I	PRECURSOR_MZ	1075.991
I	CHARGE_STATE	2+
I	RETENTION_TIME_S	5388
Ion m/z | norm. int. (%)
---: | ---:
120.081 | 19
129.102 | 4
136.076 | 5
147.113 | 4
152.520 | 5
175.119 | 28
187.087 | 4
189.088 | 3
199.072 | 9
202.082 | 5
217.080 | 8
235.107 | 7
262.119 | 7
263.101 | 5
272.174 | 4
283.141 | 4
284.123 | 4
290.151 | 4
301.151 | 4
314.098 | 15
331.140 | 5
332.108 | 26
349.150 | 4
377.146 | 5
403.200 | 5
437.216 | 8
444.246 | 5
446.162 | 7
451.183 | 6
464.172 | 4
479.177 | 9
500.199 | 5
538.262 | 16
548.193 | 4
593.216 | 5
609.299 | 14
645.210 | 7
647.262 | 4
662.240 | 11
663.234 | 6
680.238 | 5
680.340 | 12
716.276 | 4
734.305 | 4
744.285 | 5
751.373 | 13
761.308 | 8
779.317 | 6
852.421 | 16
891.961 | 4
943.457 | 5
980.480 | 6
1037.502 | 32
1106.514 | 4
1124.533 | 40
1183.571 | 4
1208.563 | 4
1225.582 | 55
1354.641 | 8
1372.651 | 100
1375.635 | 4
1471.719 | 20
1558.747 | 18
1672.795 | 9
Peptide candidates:
#1 DTDFNSVFTSGQTAAATFDR (confidence 0.99)
Share of listed intensity explained: 83% | Backbone bonds with an ion: 17 of 19 | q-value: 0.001 | Measured neutral mass: 2149.967 Da
Peak assignments:
y1 175.119
y3 437.216
y4 538.262
y5 609.299
y6 680.340
y7 751.373
y8 852.421
y9 980.480
y10 1037.502
y11 1124.533
y12 1225.582
y13 1372.651
y14 1471.719
y15 1558.747
y16 1672.795
b2 217.080
b3 332.108
b4 479.177
b5 593.216
b7 779.317
y11-H2O 1106.514
y12-NH3 1208.563
y13-H2O 1354.641
b2-H2O 199.072
b3-H2O 314.098
b6-H2O 662.240
b7-H2O 761.308
a2 189.088
a4 451.183
int. NS 202.082
int. DF-CO 235.107
int. FN 262.119
int. DF 263.101
int. NSV-H2O 283.141
int. NSV 301.151
int. FNS-H2O 331.140
int. FNS 349.150
int. DFN 377.146
imm. F 120.081

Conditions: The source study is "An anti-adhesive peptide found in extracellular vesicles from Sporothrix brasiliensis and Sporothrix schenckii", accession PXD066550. Taxonomy: Sporothrix sp. The peptides result from digestion with trypsin. For these measurements the instrument was Orbitrap Exploris 480 and fragmentation was done by HCD.